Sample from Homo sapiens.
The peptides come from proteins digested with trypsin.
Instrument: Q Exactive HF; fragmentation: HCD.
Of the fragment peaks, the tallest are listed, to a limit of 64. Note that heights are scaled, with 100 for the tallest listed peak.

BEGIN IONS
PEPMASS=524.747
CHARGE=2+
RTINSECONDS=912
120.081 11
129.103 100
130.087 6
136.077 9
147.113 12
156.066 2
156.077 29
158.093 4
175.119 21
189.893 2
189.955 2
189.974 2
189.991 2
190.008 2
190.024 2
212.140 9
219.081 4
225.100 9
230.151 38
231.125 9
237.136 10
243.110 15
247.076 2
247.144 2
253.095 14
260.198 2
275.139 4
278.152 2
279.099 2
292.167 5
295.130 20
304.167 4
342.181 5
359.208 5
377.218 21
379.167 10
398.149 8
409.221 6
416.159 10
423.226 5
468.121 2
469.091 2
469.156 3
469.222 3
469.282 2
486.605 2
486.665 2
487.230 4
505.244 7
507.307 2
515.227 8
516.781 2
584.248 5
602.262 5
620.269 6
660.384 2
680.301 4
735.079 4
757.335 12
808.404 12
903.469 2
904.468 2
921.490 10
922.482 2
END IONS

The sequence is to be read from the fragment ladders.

A neutral mass of 1047.479 Da follows from the precursor at m/z 524.747 with charge 2+.

Reading from the C-terminal end, the y series starts at water plus a proton (19.018):
y1 156.077: +137.059 = H
y2 243.110: +87.033 = S
y3 342.181: +99.071 = V
y4 505.244: +163.063 = Y
y5 620.269: +115.025 = D
y6 757.335: +137.066 = H
MH+ - last y ion: 291.15 = tentatively K + Y, order unknown

What the steps support is <291.15>HDYVSH; they leave the rest open.

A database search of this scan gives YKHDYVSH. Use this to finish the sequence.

The gap of 291.15 is YK, calculated 291.158.
Calculated mass 1047.477 Da; observed 1047.479 Da.

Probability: 99%
Assignments: 156.077 = y1, 243.110 = y2, 342.181 = y3, 505.244 = y4, 620.269 = y5, 757.335 = y6, 379.167 = y6++, 292.167 = b2, 225.100 = y2-H2O, 487.230 = y4-H2O, 602.262 = y5-H2O, 275.139 = b2-NH3, 416.159 = internal-HDY, 515.227 = internal-HDYV, 136.077 = immonium Y